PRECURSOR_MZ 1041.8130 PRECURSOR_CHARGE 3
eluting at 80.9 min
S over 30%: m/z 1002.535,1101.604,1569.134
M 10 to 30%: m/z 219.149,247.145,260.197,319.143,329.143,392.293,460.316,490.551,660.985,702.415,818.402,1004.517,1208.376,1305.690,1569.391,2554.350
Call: VFGDNMDFTNDTSM(+15.99)LNGFVNWNQTVIK
Confidence in the match: about even
Not ruled out: VFGDNM(+15.99)DFTNDTSMLNGFVNWNQTVIK, about even
The doubt is over which residue is modified.
Protein match: Sulfotransfer_1 domain-containing protein (A0A5K4FC95); Position in protein: 105-131; Precursor neutral mass: 3122.417 Da
Fragment assignments (first sequence): y2 +IK (260.197); y4 +TV (460.316); y6 +NQ (702.415); y8 +NW (1002.535); y9 +V (1101.604); y11 +GF (1305.690); b2 +VF (247.145); a2 (219.149); int. NGF (319.143)

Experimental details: The sample derives from Schistosoma mansoni. Recorded for this sample: material: esophageal fragment; time: adult, 45 days after mouse infection. Digestion was done with trypsin.